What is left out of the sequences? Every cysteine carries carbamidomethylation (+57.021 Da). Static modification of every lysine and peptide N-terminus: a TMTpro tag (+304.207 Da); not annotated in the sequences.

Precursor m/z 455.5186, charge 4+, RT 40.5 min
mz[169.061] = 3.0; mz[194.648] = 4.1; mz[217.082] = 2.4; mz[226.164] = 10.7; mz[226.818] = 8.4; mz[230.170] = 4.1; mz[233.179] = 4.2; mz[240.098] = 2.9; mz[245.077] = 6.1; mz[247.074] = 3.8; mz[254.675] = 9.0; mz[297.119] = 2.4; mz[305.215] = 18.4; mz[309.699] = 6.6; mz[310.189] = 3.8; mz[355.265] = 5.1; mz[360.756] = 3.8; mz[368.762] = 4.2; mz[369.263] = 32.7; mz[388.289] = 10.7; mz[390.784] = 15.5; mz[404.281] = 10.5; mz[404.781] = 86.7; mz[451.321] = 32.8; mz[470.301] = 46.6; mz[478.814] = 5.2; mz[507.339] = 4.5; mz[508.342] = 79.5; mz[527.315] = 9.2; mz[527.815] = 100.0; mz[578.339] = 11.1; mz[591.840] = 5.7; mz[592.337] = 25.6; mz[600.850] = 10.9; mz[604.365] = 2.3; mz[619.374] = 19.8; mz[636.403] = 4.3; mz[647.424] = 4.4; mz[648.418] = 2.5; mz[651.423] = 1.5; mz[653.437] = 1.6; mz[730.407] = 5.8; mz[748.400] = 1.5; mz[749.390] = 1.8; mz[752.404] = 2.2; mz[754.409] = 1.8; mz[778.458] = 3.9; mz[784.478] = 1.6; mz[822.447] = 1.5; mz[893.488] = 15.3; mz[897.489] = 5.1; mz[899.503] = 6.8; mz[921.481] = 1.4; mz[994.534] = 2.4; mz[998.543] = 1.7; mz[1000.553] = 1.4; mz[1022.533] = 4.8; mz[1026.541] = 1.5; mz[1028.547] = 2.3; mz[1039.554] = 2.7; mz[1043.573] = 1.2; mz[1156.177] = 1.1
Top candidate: KAMDEQGK - secure, 99%
Modified residues: only the fixed ones
Molecular formula: C60[13C]21H138N14[15N]6O23S
Calculated monoisotopic mass: 1818.0491 Da
Matched intensity: 69%
Backbone bonds with an ion: 7 of 7
Observed mass: 1818.045 Da
Residues the ladder does not order: none
Explained peaks:
mz[169.061] = 3.0 <unknown>; mz[194.648] = 4.1 <unknown>; mz[217.082] = 2.4 <internal DE-28>; mz[226.164] = 10.7 <y1^2>; mz[226.818] = 8.4 <unknown>; mz[230.170] = 4.1 <unknown>; mz[233.179] = 4.2 <unknown>; mz[240.098] = 2.9 <unknown>; mz[245.077] = 6.1 <internal DE>; mz[247.074] = 3.8 <internal MD>; mz[254.675] = 9.0 <y2^2>; mz[297.119] = 2.4 <unknown>; mz[305.215] = 18.4 <whole tag>; mz[309.699] = 6.6 <unknown>; mz[310.189] = 3.8 <y3-17^2>; mz[355.265] = 5.1 <unknown>; mz[360.756] = 3.8 <unknown>; mz[368.762] = 4.2 <unknown>; mz[369.263] = 32.7 <b1^2>; mz[388.289] = 10.7 <unknown>; mz[390.784] = 15.5 <unknown>; mz[404.281] = 10.5 <unknown>; mz[404.781] = 86.7 <b2^2>; mz[451.321] = 32.8 <y1>; mz[470.301] = 46.6 <b3^2>; mz[478.814] = 5.2 <unknown>; mz[507.339] = 4.5 <unknown>; mz[508.342] = 79.5 <y2>; mz[527.315] = 9.2 <unknown>; mz[527.815] = 100.0 <b4^2>; mz[578.339] = 11.1 <unknown>; mz[591.840] = 5.7 <unknown>; mz[592.337] = 25.6 <b5^2>; mz[600.850] = 10.9 <unknown>; mz[604.365] = 2.3 <unknown>; mz[619.374] = 19.8 <y3-17>; mz[636.403] = 4.3 <y3>; mz[647.424] = 4.4 <unknown>; mz[648.418] = 2.5 <unknown>; mz[651.423] = 1.5 <unknown>; mz[653.437] = 1.6 <unknown>; mz[730.407] = 5.8 <unknown>; mz[748.400] = 1.5 <unknown>; mz[749.390] = 1.8 <unknown>; mz[752.404] = 2.2 <unknown>; mz[754.409] = 1.8 <unknown>; mz[778.458] = 3.9 <unknown>; mz[784.478] = 1.6 <unknown>; mz[822.447] = 1.5 <unknown>; mz[893.488] = 15.3 <unknown>; mz[897.489] = 5.1 <unknown>; mz[899.503] = 6.8 <unknown>; mz[921.481] = 1.4 <unknown>; mz[994.534] = 2.4 <unknown>; mz[998.543] = 1.7 <unknown>; mz[1000.553] = 1.4 <unknown>; mz[1022.533] = 4.8 <unknown>; mz[1026.541] = 1.5 <unknown>; mz[1028.547] = 2.3 <unknown>; mz[1039.554] = 2.7 <unknown>; mz[1043.573] = 1.2 <unknown>; mz[1156.177] = 1.1 <unknown>

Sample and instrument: The enzyme used for digestion was trypsin. The mass spectrometer was Orbitrap Fusion Lumos.